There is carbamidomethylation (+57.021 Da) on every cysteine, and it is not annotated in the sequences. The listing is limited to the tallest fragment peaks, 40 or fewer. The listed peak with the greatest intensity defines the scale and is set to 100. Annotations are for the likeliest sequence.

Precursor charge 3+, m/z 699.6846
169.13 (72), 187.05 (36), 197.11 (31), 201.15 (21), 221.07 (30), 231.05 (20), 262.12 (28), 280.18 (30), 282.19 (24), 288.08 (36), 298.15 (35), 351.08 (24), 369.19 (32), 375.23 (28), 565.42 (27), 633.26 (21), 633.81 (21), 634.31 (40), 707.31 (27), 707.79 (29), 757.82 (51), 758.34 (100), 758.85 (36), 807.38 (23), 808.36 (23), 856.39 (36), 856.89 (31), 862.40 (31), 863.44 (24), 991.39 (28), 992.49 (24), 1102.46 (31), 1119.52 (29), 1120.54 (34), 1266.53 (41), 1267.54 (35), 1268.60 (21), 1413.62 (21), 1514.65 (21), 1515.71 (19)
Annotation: 262.12 (y2 +DK), 375.23 (y3 +L), 633.26 (y5 +EE), 862.40 (y7 +TK), 991.39 (y8 +E), 1119.52 (y9 +Q), 1266.53 (y10 +F), 634.31 (y10^2+), 1413.62 (y11 +F), 707.79 (y11^2+), 1514.65 (y12 +T), 758.34 (y12^2+), 807.38 (y13^2+ +V), 856.39 (y14^2+ +P), 187.05 (b2 +EG), 169.13 (b2-H2O), 282.19 (b3-H2O), 369.19 (b4-H2O), 1267.54 (y10 M+1), 1515.71 (y12 M+1)
Suggested sequence: EGLSPVTFFQETKEELDK (prob. 99%)
Calculated mass: 2096.0314 Da
Matched intensity: 55%
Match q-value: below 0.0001
Protein: Protein translocase subunit SecE (secE, Q119S4)
Position in protein: 14-31
Observed mass: 2096.032 Da
Stretches of unproven order: E1-G2, L3-S4, T12-K13, D17-K18

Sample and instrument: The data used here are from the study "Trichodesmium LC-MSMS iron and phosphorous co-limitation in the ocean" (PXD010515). The biological material was derived from Trichodesmium erythraeum IMS101. Recorded for this sample: strain: IMS101. The digestion used trypsin. What were the spectra measured on? Orbitrap Fusion. MS2 resolution: low (0.5 m/z tolerance).